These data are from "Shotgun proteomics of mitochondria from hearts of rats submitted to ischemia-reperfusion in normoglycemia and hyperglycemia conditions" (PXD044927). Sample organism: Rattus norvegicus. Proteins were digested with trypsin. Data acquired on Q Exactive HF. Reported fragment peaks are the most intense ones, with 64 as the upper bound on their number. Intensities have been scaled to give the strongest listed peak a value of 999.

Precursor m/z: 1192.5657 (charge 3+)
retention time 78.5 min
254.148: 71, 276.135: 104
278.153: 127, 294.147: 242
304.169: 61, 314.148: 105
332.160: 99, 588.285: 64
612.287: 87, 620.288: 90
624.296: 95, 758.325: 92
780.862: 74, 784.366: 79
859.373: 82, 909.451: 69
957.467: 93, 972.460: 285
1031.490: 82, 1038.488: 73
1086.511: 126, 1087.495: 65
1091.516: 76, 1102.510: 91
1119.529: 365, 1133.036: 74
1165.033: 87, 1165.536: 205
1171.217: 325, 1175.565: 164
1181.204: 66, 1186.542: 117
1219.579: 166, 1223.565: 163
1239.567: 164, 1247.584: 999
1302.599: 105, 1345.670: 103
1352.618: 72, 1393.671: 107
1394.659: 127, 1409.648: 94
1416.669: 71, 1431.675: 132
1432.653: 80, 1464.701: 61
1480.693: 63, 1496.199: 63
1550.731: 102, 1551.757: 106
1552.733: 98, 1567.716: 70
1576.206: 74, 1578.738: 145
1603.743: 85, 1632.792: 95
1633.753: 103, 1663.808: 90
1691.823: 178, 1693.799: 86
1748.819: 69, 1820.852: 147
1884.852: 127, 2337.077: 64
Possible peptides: {"FRC(+125.05)PETLFQPSFIGM(+15.99)ESAGIHETTYNSIMK": "95%"}
Modified residues: N-ethylmaleimide on C3 and oxidation on M15 | Matched intensity: 64% | Bond coverage: 16 of 29 | Order taken from the database: F1-E5, P10-S11, M15-E16, G19-I20, T23-I28, M29-K30
Fragment matches: FQ internal (276.14); y2 (278.15); PSF-H2O internal (314.15); PSF internal (332.16); y10++ (612.29); b9++ (624.30); b5 (758.33); b12-H2O++ (780.86); b6 (859.37); y8 (957.47); b7 (972.46); y9 (1086.51); b8-NH3 (1102.51); b8 (1119.53); y21-CH4SO++ (1133.04); y21++ (1165.03); y21++ 13C (1165.54); precursor-CH4SO+++ (1171.22); precursor-H2O+++ (1186.54); y10 (1223.57); b9 (1247.58); y23++ (1302.60); y12 (1393.67); y25++ (1409.65); b11 (1431.68); y13 (1464.70); a12 (1550.73); y14 (1551.76); b12 (1578.74); b13 (1691.82); b14 (1748.82); y17-CH4SO (1820.85); y17 (1884.85)